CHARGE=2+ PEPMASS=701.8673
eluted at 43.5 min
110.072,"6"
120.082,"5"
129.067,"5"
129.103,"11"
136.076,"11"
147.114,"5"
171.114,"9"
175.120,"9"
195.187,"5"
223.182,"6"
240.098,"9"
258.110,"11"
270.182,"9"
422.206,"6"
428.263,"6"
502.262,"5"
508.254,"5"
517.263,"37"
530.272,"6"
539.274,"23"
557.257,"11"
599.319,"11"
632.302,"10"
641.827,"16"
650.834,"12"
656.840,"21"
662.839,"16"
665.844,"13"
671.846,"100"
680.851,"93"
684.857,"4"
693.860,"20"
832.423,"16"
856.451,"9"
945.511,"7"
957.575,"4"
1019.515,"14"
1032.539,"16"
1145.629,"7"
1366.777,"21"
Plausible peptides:
#1 EQISISLNN(+0.98)VER - weak
#2 EQISISLN(+0.98)NVER - weak
From protein: Nuclear control of ATPase protein 2 (NCA2, Q12374)
Residues: 527-538
Taxon: Saccharomyces cerevisiae
Measured neutral mass: 1401.720 Da
Explained peaks (best match): [(175.120, "y1"), (632.302, "y5"), (832.423, "y7"), (945.511, "y8"), (1032.539, "y9"), (1145.629, "y10"), (258.110, "b2"), (508.254, "y9-NH3++"), (240.098, "b2-H2O")]

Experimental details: Species of origin: Saccharomyces cerevisiae. The protein sample was treated with trypsin for digestion. Fragmented using HCD.